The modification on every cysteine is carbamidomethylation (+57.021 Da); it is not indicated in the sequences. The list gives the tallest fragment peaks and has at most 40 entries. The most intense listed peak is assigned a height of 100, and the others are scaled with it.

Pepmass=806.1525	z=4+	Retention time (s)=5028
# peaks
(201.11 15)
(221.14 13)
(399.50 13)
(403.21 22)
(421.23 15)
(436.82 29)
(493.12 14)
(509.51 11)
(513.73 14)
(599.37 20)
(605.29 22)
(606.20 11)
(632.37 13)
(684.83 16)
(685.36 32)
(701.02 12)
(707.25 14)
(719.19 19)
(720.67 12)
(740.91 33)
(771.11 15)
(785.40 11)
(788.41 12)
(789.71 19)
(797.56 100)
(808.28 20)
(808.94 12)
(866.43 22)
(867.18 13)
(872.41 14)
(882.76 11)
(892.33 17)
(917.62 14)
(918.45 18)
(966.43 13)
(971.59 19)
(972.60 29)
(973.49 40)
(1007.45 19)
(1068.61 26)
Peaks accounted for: y3 403.21 | y5 599.37 | y8 866.43 | y11++ 605.29 | b26++ 1007.45 | b8-NH3 685.36
Peptide: TQGSVSAAAGPVGGGGGAMGGLASGGDVEPGLPVEVR (prob. 0.60)

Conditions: The sample is from Mus musculus. Sample conditions: material: oncogene-expressing (E1A, HRas G12V) mouse embryonic fibroblasts; genotype: control shRNA (Renilla); medium: DMEM with 10% FBS. Protease for the digest: trypsin. Instrument used: Orbitrap Eclipse. Fragmentation used: HCD. Low-resolution MS/MS; allow 0.5 m/z on fragment masses.